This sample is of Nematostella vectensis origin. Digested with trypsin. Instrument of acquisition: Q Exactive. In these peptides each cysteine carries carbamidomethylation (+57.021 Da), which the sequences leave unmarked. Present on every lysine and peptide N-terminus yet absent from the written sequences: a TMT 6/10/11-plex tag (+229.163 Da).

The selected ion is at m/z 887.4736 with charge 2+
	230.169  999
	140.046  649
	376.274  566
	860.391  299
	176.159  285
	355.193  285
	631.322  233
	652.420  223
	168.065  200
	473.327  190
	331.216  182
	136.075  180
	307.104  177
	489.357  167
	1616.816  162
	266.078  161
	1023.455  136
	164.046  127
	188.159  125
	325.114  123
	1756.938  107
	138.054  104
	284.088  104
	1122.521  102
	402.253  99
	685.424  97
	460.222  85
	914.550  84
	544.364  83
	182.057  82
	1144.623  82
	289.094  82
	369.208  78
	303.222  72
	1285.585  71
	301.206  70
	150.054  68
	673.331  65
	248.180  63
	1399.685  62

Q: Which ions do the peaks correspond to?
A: [(376.274, "y1"), (489.357, "y2"), (652.420, "y3"), (914.550, "y5"), (331.216, "b1"), (402.253, "b2"), (631.322, "b4"), (860.391, "b6"), (1023.455, "b7"), (1122.521, "b8"), (1285.585, "b9"), (303.222, "a1"), (136.075, "imm Y"), (230.169, "whole tag")]

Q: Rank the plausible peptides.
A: TANDNDYVYIK
Match confidence: 0.99

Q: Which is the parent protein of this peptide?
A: Metalloendopeptidase (NEMVEDRAFT_v1g63052, A7S1T1), residues 54 to 64.

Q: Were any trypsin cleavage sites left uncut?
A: None.

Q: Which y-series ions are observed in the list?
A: y1, y2, y3 and y5.